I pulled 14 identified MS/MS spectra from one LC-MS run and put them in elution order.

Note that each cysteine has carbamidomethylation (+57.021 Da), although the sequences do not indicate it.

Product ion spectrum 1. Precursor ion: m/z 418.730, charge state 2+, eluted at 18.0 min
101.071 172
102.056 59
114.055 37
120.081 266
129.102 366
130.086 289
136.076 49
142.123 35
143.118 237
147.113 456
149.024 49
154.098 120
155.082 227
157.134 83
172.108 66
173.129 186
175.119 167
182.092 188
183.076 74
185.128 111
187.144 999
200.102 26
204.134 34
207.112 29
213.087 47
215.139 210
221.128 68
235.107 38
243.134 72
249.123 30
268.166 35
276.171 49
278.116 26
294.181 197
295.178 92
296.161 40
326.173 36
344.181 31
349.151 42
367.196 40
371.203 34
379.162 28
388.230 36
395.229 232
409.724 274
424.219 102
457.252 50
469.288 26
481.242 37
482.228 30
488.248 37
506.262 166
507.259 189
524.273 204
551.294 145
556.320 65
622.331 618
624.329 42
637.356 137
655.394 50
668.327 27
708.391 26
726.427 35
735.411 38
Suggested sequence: QALETFK (prob. 99%)
Peak assignments:
m/z 101.071: a1
m/z 102.056: immonium E
m/z 120.081: immonium F
m/z 129.102: y1-18
m/z 130.086: y1-17
m/z 147.113: y1
m/z 172.108: a2
m/z 182.092: b2-18
m/z 183.076: b2-17
m/z 200.102: b2
m/z 276.171: y2-18
m/z 294.181: y2
m/z 295.178: b3-18
m/z 296.161: b3-17
m/z 326.173: int. LET-18
m/z 344.181: int. LET
m/z 395.229: y3
m/z 409.724: p-18^2
m/z 424.219: b4-18
m/z 506.262: y4-18
m/z 524.273: y4
m/z 637.356: y5
m/z 708.391: y6

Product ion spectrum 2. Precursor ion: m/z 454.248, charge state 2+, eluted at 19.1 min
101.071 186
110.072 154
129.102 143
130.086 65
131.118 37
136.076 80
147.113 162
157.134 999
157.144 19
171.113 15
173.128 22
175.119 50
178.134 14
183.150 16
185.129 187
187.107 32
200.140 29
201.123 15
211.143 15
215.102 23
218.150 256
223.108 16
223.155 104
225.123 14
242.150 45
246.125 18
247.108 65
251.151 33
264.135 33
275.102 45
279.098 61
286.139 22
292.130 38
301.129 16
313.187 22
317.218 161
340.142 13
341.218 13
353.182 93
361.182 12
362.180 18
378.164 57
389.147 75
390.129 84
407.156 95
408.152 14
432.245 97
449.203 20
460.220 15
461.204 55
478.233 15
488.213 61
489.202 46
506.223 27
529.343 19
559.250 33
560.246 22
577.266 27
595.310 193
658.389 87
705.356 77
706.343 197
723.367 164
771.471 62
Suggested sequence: ALQYDVAK (prob. 99%)
Peak assignments:
m/z 101.071: immonium Q
m/z 129.102: y1-18
m/z 130.086: y1-17
m/z 136.076: immonium Y
m/z 147.113: y1
m/z 157.134: a2
m/z 171.113: int. VA
m/z 185.129: b2
m/z 187.107: int. DV-28
m/z 200.140: y2-18
m/z 201.123: y2-17
m/z 215.102: int. DV
m/z 218.150: y2
m/z 242.150: int. LQ
m/z 264.135: int. QY-28
m/z 279.098: int. YD
m/z 286.139: int. DVA
m/z 292.130: int. QY
m/z 313.187: b3
m/z 317.218: y3
m/z 353.182: y6-18^2
m/z 378.164: int. YDV
m/z 407.156: int. QYD
m/z 432.245: y4
m/z 449.203: int. YDVA
m/z 506.223: int. QYDV
m/z 595.310: y5
m/z 705.356: y6-18
m/z 706.343: y6-17
m/z 723.367: y6

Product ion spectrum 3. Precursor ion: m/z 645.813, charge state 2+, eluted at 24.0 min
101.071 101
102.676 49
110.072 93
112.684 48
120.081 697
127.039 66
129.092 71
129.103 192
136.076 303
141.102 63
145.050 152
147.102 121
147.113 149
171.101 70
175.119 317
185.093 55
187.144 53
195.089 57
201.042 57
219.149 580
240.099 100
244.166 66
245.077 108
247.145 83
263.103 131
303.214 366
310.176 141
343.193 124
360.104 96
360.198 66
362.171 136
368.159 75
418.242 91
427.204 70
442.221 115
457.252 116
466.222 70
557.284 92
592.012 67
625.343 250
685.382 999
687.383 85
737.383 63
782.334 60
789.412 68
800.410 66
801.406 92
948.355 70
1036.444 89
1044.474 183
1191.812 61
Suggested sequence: VFDEDPGMRPK (prob. 99%)
Peak assignments:
m/z 120.081: immonium F
m/z 129.103: y1-18
m/z 147.113: y1
m/z 219.149: a2
m/z 244.166: y2
m/z 245.077: int. DE
m/z 247.145: b2
m/z 263.103: int. FD
m/z 343.193: y6^2
m/z 360.104: int. DED
m/z 362.171: b3
m/z 442.221: int. PGMR
m/z 685.382: y6
m/z 800.410: y7
m/z 1044.474: y9

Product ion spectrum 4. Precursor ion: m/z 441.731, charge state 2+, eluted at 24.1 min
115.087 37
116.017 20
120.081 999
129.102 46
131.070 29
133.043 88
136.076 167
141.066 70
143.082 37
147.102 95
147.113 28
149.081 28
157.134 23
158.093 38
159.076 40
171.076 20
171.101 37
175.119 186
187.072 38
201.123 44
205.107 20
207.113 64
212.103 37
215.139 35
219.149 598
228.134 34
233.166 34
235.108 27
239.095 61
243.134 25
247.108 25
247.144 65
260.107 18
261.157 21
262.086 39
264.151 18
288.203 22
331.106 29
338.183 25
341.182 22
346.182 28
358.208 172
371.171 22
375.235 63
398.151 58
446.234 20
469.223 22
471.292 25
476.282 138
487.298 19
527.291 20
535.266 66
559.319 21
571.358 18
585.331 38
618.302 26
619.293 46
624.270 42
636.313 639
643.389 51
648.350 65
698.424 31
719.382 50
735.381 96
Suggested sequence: FVCTSLR (prob. 90%)
Peak assignments:
m/z 120.081: immonium F
m/z 133.043: immonium C(cam)
m/z 158.093: y1-17
m/z 175.119: y1
m/z 201.123: int. SL
m/z 219.149: a2
m/z 247.144: b2
m/z 260.107: int. VC
m/z 262.086: int. CT
m/z 288.203: y2
m/z 358.208: y3-17
m/z 375.235: y3
m/z 476.282: y4
m/z 618.302: y5-18
m/z 636.313: y5
m/z 735.381: y6

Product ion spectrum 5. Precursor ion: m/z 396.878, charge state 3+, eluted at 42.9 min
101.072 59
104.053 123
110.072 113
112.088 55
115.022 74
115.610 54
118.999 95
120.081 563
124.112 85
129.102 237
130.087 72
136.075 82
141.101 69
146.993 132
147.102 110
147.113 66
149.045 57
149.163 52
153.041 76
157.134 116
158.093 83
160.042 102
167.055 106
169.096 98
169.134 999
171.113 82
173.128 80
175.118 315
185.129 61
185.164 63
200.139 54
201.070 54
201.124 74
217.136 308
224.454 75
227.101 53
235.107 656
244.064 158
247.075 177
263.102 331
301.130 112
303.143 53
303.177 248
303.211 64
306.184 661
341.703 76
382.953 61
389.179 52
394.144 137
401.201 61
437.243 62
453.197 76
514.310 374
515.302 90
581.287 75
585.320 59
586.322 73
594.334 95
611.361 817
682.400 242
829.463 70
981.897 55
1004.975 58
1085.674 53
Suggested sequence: LMDFAPPNKR (prob. 99%)
Peak assignments:
m/z 104.053: immonium M
m/z 112.088: immonium R-17
m/z 120.081: immonium F
m/z 158.093: y1-17
m/z 175.118: y1
m/z 217.136: a2
m/z 303.211: y2
m/z 306.184: y5^2
m/z 341.703: y6^2
m/z 394.144: int. MDF
m/z 514.310: y4
m/z 594.334: y5-17
m/z 611.361: y5
m/z 682.400: y6
m/z 829.463: y7

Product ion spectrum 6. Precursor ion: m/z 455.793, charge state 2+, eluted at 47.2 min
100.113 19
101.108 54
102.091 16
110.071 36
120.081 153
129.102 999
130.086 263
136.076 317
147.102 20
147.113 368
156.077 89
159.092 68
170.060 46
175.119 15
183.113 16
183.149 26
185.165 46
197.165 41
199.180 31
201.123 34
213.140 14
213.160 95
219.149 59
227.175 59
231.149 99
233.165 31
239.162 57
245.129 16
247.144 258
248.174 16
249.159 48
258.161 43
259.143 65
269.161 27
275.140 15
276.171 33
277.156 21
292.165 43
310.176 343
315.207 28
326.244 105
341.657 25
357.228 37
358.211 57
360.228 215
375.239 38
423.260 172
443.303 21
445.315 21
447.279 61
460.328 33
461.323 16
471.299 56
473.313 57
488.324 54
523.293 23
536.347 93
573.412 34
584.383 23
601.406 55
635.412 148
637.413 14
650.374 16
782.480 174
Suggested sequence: KFVILYK (prob. 99%)
Peak assignments:
m/z 101.108: a1
m/z 120.081: immonium F
m/z 129.102: y1-18
m/z 130.086: y1-17
m/z 136.076: immonium Y
m/z 147.113: y1
m/z 185.165: int. VI-28
m/z 199.180: int. IL-28
m/z 213.160: int. VI
m/z 219.149: int. FV-28
m/z 227.175: int. IL
m/z 247.144: int. FV
m/z 248.174: a2
m/z 249.159: int. LY-28
m/z 258.161: b2-18
m/z 259.143: b2-17
m/z 276.171: b2
m/z 277.156: int. LY
m/z 292.165: y2-18
m/z 310.176: y2
m/z 326.244: int. VIL
m/z 357.228: b3-18
m/z 358.211: b3-17
m/z 360.228: int. FVI
m/z 375.239: b3
m/z 423.260: y3
m/z 447.279: p-17^2
m/z 460.328: a4
m/z 471.299: b4-17
m/z 473.313: int. FVIL
m/z 488.324: b4
m/z 536.347: y4
m/z 573.412: a5
m/z 584.383: b5-17
m/z 601.406: b5
m/z 635.412: y5
m/z 782.480: y6

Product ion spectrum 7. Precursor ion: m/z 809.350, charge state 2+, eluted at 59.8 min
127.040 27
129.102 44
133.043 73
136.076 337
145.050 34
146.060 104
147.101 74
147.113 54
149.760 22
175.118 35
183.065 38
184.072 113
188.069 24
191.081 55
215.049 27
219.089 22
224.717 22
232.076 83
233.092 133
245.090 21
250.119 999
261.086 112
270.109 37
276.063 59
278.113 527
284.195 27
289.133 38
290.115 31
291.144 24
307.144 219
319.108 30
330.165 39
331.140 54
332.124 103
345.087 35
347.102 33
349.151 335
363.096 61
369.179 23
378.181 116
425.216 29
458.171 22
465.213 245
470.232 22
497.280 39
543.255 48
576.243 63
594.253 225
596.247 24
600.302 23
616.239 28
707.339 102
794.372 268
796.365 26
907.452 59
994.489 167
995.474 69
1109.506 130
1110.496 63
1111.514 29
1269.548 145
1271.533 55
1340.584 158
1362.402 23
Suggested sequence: NYACDSLSIESACK (prob. 99%)
Peak assignments:
m/z 129.102: y1-18
m/z 133.043: immonium C(cam)
m/z 136.076: immonium Y
m/z 147.113: y1
m/z 232.076: int. AC
m/z 250.119: a2
m/z 261.086: b2-17
m/z 276.063: int. CD
m/z 278.113: b2
m/z 289.133: y2-18
m/z 290.115: y2-17
m/z 307.144: y2
m/z 319.108: int. SAC
m/z 330.165: int. SIE
m/z 331.140: b3-18
m/z 332.124: b3-17
m/z 345.087: int. CDS-18
m/z 347.102: int. ACD
m/z 349.151: b3
m/z 363.096: int. CDS
m/z 378.181: y3
m/z 465.213: y4
m/z 576.243: y5-18
m/z 594.253: y5
m/z 707.339: y6
m/z 794.372: y7
m/z 907.452: y8
m/z 994.489: y9
m/z 1109.506: y10
m/z 1269.548: y11
m/z 1340.584: y12

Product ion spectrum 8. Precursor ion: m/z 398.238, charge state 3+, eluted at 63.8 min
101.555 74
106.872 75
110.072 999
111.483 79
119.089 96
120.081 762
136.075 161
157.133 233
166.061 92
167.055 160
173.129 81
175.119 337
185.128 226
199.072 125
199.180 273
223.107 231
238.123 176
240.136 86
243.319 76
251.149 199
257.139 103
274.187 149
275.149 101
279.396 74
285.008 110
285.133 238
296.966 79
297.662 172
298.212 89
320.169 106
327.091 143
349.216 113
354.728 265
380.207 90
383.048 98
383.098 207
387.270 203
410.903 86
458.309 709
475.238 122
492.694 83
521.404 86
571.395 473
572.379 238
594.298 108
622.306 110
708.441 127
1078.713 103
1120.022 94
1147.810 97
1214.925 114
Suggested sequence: FHSLHLALVR (prob. 99%)
Peak assignments:
m/z 110.072: immonium H
m/z 120.081: immonium F
m/z 157.133: int. LA-28
m/z 175.119: y1
m/z 185.128: int. LA
m/z 251.149: int. LH
m/z 257.139: a2
m/z 274.187: y2
m/z 285.133: b2
m/z 298.212: int. LAL
m/z 354.728: y6^2
m/z 387.270: y3
m/z 458.309: y4
m/z 475.238: int. HSLH
m/z 571.395: y5
m/z 622.306: b5
m/z 708.441: y6

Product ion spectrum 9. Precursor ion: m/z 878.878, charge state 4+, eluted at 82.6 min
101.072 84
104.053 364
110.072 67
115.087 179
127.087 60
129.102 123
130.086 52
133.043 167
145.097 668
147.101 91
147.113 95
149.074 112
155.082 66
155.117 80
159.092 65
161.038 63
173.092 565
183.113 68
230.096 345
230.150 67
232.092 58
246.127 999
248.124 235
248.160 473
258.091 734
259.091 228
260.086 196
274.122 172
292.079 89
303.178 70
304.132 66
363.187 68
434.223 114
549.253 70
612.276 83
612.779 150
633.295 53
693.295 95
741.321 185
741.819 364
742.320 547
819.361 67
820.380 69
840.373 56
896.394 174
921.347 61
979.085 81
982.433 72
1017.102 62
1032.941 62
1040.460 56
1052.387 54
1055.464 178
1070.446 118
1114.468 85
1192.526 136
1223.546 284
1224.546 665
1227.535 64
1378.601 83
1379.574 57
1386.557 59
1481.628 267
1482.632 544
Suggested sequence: TAMCDYDRPNPGATGNPGCVWHSQYQDADTK (prob. 90%)
Peak assignments:
m/z 101.072: immonium Q
m/z 104.053: immonium M
m/z 110.072: immonium H
m/z 129.102: y1-18
m/z 130.086: y1-17
m/z 133.043: immonium C(cam)
m/z 145.097: a2
m/z 147.113: y1
m/z 155.082: b2-18
m/z 159.092: immonium W
m/z 173.092: b2
m/z 230.150: y2-18
m/z 248.160: y2
m/z 304.132: b3
m/z 363.187: y3
m/z 434.223: y4
m/z 549.253: y5
m/z 819.361: y13^2
m/z 840.373: y7
m/z 896.394: y15^2
m/z 1017.102: y27^3
m/z 1055.464: y9
m/z 1070.446: y28^3
m/z 1192.526: y10
m/z 1378.601: y11
m/z 1482.632: b26^2
Further peaks fit a co-eluting peptide: CIPCPSGYWSNEGAR/2 at m/z 877.38, with b2 274.122, y3 303.178, y6 633.295, y8 982.433, y11 1223.546

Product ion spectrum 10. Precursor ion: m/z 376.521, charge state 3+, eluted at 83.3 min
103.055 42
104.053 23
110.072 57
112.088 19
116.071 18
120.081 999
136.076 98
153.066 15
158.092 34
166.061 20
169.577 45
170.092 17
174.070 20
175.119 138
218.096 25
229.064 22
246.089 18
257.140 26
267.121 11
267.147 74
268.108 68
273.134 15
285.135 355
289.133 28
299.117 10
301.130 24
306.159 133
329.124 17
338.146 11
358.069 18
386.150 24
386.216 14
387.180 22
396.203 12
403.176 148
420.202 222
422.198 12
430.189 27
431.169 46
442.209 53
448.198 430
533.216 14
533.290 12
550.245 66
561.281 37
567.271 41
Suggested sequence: FHYLFNMR (prob. 99%)
Peak assignments:
m/z 104.053: immonium M
m/z 110.072: immonium H
m/z 112.088: immonium R-17
m/z 120.081: immonium F
m/z 136.076: immonium Y
m/z 158.092: y1-17
m/z 175.119: y1
m/z 218.096: int. NM-28
m/z 246.089: int. NM
m/z 257.140: a2
m/z 267.121: b2-18
m/z 273.134: int. HY-28
m/z 285.135: b2
m/z 289.133: y2-17
m/z 301.130: int. HY
m/z 306.159: y2
m/z 403.176: y3-17
m/z 420.202: y3
m/z 430.189: b3-18
m/z 448.198: b3
m/z 533.290: a4
m/z 550.245: y4-17
m/z 561.281: b4
m/z 567.271: y4

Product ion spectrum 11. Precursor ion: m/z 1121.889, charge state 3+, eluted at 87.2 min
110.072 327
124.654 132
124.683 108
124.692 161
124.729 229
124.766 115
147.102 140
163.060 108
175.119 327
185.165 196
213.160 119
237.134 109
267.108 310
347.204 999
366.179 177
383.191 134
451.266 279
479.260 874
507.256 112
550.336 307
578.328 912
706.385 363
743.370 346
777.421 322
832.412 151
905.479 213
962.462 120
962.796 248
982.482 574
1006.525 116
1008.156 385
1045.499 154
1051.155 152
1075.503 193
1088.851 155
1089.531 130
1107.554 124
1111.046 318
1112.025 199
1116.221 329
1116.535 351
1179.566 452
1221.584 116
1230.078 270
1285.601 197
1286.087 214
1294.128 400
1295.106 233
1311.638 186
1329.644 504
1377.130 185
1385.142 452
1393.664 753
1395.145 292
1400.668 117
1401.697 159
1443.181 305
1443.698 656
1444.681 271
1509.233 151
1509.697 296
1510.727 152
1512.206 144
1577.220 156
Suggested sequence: VIEHVQAQTHAADWQSTVQATYRPPSDATR (prob. 90%)
Peak assignments:
m/z 110.072: immonium H
m/z 175.119: y1
m/z 185.165: a2
m/z 213.160: b2
m/z 237.134: int. HV
m/z 267.108: int. EH
m/z 347.204: y3
m/z 366.179: int. EHV
m/z 451.266: a4
m/z 479.260: b4
m/z 550.336: a5
m/z 578.328: b5
m/z 706.385: b6
m/z 743.370: y7
m/z 777.421: b7
m/z 905.479: b8
m/z 982.482: y17^2
m/z 1006.525: b9
m/z 1008.156: y27^3
m/z 1045.499: y9-17
m/z 1075.503: y19^2
m/z 1111.046: y20^2
m/z 1116.221: p-17^3
m/z 1179.566: y21^2
m/z 1221.584: y22-17^2
m/z 1230.078: y22^2
m/z 1285.601: y23-17^2
m/z 1294.128: y23^2
m/z 1329.644: y24^2
m/z 1385.142: y25-17^2
m/z 1393.664: y25^2
m/z 1400.668: b13
m/z 1443.181: y26^2
m/z 1509.233: b27^2

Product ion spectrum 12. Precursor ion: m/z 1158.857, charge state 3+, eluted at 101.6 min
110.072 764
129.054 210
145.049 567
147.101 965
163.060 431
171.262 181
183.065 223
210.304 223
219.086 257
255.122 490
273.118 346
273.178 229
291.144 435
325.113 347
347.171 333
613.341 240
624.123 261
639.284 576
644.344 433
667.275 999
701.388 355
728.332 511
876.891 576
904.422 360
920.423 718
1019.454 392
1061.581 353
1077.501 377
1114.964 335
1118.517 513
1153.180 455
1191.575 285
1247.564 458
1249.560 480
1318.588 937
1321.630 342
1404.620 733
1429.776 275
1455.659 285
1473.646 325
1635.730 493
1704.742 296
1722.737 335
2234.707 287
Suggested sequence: SNAAGEHPDVVTDINDSPEAHAEVDEMAQAQAR (prob. 90%)
Peak assignments:
m/z 110.072: immonium H
m/z 273.118: b3
m/z 639.284: a7
m/z 644.344: y6
m/z 667.275: b7
m/z 728.332: y13^2
m/z 876.891: y16^2
m/z 904.422: y8
m/z 920.423: y17^2
m/z 1019.454: y9
m/z 1077.501: b11
m/z 1118.517: y10
m/z 1153.180: p-17^3
m/z 1247.564: y11
m/z 1318.588: y12
m/z 1404.620: y26^2
m/z 1455.659: y13
m/z 1635.730: b16
m/z 1704.742: b17-18
m/z 1722.737: b17

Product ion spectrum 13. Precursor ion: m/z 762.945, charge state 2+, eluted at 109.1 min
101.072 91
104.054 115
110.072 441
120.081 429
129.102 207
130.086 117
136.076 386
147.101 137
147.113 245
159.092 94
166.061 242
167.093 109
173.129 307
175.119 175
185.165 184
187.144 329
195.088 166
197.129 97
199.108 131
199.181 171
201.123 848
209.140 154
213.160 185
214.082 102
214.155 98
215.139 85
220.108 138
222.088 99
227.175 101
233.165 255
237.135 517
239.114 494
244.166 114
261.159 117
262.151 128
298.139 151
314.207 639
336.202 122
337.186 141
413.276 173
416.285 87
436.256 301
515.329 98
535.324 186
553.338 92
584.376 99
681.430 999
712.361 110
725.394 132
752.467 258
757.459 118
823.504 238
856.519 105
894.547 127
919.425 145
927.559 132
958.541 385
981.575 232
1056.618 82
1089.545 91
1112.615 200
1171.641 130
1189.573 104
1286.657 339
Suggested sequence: TVLVMSAAAPPAAVVK (prob. 99%)
Peak assignments:
m/z 104.054: immonium M
m/z 129.102: y1-18
m/z 130.086: y1-17
m/z 147.113: y1
m/z 173.129: a2
m/z 201.123: b2
m/z 314.207: b3
m/z 337.186: int. AAPP
m/z 413.276: b4
m/z 416.285: y4
m/z 436.256: int. PPAAV
m/z 535.324: int. PPAAVV
m/z 584.376: y6
m/z 681.430: y7
m/z 752.467: y8
m/z 823.504: y9
m/z 894.547: y10
m/z 981.575: y11
m/z 1112.615: y12

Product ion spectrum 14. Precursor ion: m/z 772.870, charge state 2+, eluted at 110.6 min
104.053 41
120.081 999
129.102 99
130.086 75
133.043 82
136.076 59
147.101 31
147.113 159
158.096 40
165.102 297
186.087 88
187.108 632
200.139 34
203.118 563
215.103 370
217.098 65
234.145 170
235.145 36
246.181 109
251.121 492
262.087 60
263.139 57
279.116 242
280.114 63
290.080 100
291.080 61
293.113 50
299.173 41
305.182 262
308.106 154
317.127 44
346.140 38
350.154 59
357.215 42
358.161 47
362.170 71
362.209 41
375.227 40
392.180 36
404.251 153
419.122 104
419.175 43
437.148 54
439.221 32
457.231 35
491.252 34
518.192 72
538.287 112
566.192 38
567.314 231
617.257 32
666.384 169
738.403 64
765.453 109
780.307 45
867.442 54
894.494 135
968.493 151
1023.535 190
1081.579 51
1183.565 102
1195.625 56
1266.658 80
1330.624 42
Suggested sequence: DVFCEEVVYVASK (prob. 99%)
Peak assignments:
m/z 120.081: immonium F
m/z 129.102: y1-18
m/z 130.086: y1-17
m/z 133.043: immonium C(cam)
m/z 136.076: immonium Y
m/z 147.113: y1
m/z 187.108: a2
m/z 215.103: b2
m/z 234.145: y2
m/z 235.145: int. VY-28
m/z 262.087: int. CE-28
m/z 263.139: int. VY
m/z 290.080: int. CE
m/z 305.182: y3
m/z 308.106: int. FC
m/z 358.161: int. EEV
m/z 362.170: b3
m/z 362.209: int. VVY
m/z 404.251: y4
m/z 419.122: int. CEE
m/z 437.148: int. FCE
m/z 457.231: int. EEVV
m/z 491.252: int. EVVY
m/z 518.192: int. CEEV
m/z 566.192: int. FCEE
m/z 567.314: y5
m/z 666.384: y6
m/z 765.453: y7
m/z 894.494: y8
m/z 1023.535: y9
m/z 1183.565: y10
m/z 1330.624: y11
Further peaks fit a co-eluting peptide: FMANLTETVYEVK/2 at m/z 772.89, with y2 246.181, b2 279.116, b3 350.154, y4 538.287, y6 738.403, y7 867.442, y8 968.493, y9 1081.579, y10 1195.625, y11 1266.658

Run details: The origin of the sample is Chlamydomonas reinhardtii. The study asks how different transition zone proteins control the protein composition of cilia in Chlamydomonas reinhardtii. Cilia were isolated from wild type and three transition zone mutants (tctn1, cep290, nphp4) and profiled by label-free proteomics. Recorded for this sample: strain: 21gr (CC-1690, mt+); genotype: wild type; material: cilia. Enzymatic digestion was performed using trypsin. Spectra were recorded on Q Exactive HF using HCD fragmentation.